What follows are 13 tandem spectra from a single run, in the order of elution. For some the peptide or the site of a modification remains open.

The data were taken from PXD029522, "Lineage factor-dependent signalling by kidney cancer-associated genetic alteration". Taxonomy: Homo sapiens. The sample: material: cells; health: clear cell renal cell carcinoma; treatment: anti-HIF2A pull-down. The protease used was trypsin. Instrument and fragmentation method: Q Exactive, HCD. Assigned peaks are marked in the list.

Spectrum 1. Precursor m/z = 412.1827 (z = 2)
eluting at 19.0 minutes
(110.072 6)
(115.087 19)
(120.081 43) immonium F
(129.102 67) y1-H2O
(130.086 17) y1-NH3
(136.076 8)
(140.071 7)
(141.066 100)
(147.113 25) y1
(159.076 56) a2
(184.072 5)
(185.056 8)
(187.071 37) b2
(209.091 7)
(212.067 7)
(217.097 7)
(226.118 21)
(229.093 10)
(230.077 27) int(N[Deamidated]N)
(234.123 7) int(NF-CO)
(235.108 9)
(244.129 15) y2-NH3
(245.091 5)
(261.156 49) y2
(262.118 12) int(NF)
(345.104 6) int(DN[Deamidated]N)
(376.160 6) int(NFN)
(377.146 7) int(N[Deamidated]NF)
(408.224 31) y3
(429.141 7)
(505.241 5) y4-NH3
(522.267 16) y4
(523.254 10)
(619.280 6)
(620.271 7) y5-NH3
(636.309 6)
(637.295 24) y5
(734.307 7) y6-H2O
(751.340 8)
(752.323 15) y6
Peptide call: ADN[Deamidated]NFNK (90%); alternatively ADNN[Deamidated]FNK (5%)
The site of the modification is ambiguous.
Mods: deamidation on N3
Monoisotopic mass: 822.3508 Da
Bonds covered: 6 of 6
Protein match: Immunoglobulin G-binding protein A (spa, P38507)
Order not fixed by the main ion series: none

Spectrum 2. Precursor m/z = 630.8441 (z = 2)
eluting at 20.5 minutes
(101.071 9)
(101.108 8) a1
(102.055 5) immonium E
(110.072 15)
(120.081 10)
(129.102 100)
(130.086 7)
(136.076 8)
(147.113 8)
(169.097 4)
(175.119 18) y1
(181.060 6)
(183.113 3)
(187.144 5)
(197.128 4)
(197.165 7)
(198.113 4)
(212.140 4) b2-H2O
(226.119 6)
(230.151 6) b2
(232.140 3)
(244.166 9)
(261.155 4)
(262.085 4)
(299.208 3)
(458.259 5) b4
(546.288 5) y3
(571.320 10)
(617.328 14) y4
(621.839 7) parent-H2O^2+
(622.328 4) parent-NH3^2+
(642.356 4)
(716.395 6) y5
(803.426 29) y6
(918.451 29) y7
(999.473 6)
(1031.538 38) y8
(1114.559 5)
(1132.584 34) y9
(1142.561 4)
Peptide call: KTLDSVAK[Glutaryl]ER (90%)
Mods: glutarylation on K8
Monoisotopic mass: 1259.6721 Da
Bonds covered: 8 of 9
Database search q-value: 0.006
Protein match: Prelamin-A/C (LMNA, P02545)
Order not fixed by the main ion series: K8-E9

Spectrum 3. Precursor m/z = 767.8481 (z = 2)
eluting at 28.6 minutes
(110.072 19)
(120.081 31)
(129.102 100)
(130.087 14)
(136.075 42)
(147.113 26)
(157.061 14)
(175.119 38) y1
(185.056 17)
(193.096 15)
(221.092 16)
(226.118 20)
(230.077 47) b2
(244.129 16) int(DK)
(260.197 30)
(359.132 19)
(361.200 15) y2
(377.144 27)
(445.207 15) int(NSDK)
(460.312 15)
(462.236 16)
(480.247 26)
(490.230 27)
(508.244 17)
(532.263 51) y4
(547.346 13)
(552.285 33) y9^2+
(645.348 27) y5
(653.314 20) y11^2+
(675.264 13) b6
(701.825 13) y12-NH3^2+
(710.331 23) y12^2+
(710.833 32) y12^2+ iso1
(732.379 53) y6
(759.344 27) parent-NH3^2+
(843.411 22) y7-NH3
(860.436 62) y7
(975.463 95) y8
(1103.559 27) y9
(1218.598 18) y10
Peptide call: N[Deamidated]NSDKDQSLGNWR (75%); alternatively NN[Deamidated]SDKDQSLGNWR (25%)
The site of the modification is ambiguous.
Protein match: Lamin-B2 (LMNB2, Q03252)

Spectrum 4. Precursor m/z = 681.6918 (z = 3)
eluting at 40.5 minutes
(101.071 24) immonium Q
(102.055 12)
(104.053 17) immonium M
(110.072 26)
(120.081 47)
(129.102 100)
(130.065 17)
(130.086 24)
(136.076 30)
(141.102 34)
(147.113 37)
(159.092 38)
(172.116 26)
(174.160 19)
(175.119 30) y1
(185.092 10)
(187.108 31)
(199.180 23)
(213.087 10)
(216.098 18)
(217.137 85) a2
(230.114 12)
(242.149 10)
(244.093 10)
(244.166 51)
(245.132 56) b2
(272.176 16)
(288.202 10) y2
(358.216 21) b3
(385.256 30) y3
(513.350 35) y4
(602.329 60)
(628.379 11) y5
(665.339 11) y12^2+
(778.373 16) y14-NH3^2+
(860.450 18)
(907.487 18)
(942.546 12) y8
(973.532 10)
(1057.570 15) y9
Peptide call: MILIQDGSQN[Deamidated]TNVDKPLR (85%); alternatively MILIQDGSQNTN[Deamidated]VDKPLR (10%)
The site of the modification is ambiguous.
Mods: deamidation on N10
Monoisotopic mass: 2042.0466 Da
Bonds covered: 10 of 17
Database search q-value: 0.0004
Protein match: Far upstream element-binding protein 2 (KHSRP, Q92945)
Order not fixed by the main ion series: M1-I2, I4-D6, G7-Q9, T11-V13

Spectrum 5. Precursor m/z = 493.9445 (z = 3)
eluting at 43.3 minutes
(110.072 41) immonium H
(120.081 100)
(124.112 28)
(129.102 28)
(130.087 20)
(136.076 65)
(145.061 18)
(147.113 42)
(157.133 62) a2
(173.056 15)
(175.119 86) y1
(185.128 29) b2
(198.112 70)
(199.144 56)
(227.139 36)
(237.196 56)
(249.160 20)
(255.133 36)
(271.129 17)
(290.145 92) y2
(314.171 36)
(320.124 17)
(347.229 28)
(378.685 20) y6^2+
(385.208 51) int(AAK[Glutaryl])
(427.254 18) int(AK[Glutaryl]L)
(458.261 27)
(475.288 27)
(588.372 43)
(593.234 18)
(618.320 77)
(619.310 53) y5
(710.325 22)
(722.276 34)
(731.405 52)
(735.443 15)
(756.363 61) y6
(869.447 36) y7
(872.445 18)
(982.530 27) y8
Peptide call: LAAK[Glutaryl]LIHTLDDR (85%); alternatively something unlisted (15%)
Mods: glutarylation on K4
Monoisotopic mass: 1478.8093 Da
Bonds covered: 7 of 11
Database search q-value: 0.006
Protein match: Serrate RNA effector molecule homolog (SRRT, Q9BXP5)
Order not fixed by the main ion series: L1-A2, A3-K4, T8-D10

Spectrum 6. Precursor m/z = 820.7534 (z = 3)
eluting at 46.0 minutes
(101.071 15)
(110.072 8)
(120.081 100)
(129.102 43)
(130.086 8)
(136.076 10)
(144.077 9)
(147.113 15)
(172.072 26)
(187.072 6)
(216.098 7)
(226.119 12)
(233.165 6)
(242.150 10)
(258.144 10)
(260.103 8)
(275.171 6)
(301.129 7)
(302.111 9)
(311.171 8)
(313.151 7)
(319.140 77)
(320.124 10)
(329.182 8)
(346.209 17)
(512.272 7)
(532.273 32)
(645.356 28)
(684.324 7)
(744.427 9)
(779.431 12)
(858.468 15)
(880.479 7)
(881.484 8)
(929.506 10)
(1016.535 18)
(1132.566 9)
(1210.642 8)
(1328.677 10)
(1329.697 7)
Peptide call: unidentified

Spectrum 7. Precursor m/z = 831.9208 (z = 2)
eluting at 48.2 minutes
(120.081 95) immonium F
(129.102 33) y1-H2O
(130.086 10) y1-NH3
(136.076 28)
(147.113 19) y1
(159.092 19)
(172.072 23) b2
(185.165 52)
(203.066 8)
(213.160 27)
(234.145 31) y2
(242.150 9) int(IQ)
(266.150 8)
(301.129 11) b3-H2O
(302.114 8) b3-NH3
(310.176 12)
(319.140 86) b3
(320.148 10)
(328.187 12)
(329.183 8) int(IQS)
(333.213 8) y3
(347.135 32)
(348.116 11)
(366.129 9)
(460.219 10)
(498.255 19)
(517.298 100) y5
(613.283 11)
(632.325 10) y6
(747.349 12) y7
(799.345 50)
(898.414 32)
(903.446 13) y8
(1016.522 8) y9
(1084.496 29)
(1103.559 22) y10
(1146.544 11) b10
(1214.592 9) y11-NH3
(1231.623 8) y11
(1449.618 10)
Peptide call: NGFIQSLK[Formyl]DDPSVSK (90%)
Mods: formylation on K8
Monoisotopic mass: 1661.8261 Da
Bonds covered: 12 of 14
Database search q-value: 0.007
Protein match: Immunoglobulin G-binding protein A (spa, P38507)
Order not fixed by the main ion series: N1-G2, P11-S12

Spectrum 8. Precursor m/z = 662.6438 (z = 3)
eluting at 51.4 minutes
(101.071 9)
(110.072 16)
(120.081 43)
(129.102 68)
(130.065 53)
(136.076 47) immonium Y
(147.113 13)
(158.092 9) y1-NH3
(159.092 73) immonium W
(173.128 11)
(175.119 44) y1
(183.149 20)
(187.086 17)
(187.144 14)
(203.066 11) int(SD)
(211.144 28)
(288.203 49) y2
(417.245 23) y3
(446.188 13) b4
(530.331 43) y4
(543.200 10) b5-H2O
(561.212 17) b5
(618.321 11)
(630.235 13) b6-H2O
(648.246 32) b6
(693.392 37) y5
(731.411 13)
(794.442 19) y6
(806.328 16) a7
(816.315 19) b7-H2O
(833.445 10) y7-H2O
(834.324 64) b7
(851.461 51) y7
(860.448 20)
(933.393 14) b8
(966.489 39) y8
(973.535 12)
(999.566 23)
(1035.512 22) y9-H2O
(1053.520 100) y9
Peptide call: KSDDDSWVSN[Deamidated]GTYLELR (99%)
Mods: deamidation on N10
Monoisotopic mass: 1984.9014 Da
Bonds covered: 13 of 16
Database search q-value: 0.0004
Protein match: Oxysterol-binding protein-related protein 3 (OSBPL3, Q9H4L5)
Order not fixed by the main ion series: K1-D4

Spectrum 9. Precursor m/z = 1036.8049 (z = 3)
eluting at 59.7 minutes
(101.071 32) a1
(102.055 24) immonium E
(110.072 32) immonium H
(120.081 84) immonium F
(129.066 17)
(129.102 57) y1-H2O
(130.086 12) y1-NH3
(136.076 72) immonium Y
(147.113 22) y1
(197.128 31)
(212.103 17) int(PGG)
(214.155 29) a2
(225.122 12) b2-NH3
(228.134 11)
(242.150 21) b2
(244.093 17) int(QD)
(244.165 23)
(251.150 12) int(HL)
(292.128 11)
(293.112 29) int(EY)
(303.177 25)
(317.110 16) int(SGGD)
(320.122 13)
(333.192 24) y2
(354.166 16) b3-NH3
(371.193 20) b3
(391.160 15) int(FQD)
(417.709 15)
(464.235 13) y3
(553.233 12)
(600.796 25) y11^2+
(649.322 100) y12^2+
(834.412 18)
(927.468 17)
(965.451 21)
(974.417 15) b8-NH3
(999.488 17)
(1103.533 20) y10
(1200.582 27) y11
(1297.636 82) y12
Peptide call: QLEYEEQAFQDLSGGDPPGGSTSHLMWK via the M+1 peak (65%); alternatively QLEYEEQ[Deamidated]AFQDLSGGDPPGGSTSHLMWK (10%); alternatively QLEYEEQAFQ[Deamidated]DLSGGDPPGGSTSHLMWK (10%)
Deamidation and a 13C precursor both add about 1 Da.
Protein match: Endothelial PAS domain-containing protein 1 (EPAS1, Q99814)

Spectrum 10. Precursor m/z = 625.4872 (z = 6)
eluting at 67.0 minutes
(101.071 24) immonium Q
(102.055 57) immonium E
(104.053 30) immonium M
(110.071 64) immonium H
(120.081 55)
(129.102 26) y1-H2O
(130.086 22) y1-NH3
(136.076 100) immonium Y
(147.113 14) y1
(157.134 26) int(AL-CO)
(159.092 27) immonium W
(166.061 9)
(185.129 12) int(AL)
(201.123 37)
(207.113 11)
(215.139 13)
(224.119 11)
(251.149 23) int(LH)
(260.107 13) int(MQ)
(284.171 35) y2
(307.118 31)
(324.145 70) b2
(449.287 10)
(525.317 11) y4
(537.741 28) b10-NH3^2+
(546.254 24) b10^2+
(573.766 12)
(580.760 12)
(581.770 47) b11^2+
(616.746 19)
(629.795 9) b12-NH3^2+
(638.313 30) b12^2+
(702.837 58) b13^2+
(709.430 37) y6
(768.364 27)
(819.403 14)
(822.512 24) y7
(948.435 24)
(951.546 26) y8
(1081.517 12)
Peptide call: WHSSARPPGDALELAYADRLEAEMQELAIQLHK via the M+2 peak (85%); alternatively something unlisted (15%)
Mods: none
Monoisotopic mass: 3744.8682 Da
Bonds covered: 11 of 32
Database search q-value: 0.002
Protein match: Ankyrin repeat and SAM domain-containing protein 3 (ANKS3, Q6ZW76)
Order not fixed by the main ion series: W1-H2, S3-D10, L14-Q25, A28-I29, Q30-L31

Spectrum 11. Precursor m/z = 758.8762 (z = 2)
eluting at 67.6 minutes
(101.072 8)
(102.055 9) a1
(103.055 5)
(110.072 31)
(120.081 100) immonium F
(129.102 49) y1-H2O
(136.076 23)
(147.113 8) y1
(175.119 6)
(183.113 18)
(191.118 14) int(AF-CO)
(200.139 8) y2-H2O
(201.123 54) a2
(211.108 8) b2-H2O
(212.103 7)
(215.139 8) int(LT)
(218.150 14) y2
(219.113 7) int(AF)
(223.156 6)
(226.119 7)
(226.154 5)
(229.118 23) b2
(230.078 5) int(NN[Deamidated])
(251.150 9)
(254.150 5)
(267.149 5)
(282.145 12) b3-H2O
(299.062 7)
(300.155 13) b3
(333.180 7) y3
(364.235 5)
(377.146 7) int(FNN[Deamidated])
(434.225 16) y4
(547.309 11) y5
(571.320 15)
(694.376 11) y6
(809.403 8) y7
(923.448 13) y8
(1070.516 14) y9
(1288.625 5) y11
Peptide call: EVAFFNN[Deamidated]FLTDAK (95%)
Mods: deamidation on N7
Monoisotopic mass: 1515.7246 Da
Bonds covered: 11 of 12
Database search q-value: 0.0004
Protein match: Serrate RNA effector molecule homolog (SRRT, Q9BXP5)
Order not fixed by the main ion series: E1-V2

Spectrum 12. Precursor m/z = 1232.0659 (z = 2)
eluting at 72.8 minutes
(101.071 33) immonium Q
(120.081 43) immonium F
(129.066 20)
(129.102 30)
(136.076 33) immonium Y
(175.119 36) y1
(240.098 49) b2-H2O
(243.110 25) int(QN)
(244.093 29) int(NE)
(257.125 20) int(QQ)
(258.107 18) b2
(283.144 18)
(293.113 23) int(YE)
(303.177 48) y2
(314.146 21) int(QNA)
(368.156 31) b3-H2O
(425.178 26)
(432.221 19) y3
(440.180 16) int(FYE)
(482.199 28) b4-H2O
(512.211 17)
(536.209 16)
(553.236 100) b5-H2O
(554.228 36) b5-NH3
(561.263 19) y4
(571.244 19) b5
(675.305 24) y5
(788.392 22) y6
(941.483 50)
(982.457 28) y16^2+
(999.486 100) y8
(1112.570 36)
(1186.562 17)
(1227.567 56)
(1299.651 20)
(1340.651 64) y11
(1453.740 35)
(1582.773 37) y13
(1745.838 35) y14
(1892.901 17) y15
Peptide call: EQQNAFYEILN[Ammonia-loss]MPNLNEEQR (65%); alternatively something unlisted (35%)

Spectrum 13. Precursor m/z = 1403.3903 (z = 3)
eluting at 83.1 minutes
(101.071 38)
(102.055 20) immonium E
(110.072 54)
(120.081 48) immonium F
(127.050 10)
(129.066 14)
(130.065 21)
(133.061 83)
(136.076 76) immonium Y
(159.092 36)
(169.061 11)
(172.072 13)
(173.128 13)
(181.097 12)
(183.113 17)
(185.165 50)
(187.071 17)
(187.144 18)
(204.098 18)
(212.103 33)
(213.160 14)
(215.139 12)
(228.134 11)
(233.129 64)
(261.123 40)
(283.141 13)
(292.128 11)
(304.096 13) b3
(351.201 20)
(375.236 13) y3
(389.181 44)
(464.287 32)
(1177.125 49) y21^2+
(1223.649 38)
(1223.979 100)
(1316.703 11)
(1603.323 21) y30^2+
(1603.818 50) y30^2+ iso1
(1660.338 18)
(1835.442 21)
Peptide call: MGDAYPPGVLPGVASVLNDPELSEVIRPTPTGIPEFDLSR via the M+2 peak (50%); alternatively MGDAYPPGVLPGVASVLN[Deamidated]DPELSEVIRPTPTGIPEFDLSR via the M+1 peak (10%); alternatively something unlisted (40%)
Deamidation and a 13C precursor both add about 1 Da.